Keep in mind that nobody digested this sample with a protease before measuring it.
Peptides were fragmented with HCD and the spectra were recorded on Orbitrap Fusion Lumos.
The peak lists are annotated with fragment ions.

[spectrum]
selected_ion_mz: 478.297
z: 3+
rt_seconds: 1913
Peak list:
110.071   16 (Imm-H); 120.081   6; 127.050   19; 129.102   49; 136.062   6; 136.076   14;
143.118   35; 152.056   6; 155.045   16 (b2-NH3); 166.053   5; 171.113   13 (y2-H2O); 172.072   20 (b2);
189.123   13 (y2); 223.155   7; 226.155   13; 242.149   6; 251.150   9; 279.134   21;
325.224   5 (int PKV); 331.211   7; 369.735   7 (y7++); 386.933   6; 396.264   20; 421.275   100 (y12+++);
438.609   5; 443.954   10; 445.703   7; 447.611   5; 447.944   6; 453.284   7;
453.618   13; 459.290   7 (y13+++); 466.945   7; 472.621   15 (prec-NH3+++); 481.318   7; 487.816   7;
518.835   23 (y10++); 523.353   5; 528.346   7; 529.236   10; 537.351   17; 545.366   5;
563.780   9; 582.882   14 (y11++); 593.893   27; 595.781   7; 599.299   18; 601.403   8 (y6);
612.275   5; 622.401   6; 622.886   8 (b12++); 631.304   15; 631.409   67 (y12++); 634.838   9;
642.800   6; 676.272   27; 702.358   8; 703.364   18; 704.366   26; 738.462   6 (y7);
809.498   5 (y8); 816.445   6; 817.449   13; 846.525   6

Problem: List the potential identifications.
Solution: GNPKVKAHGKKVLG
Conf.: firm, 99%
Also possible: none close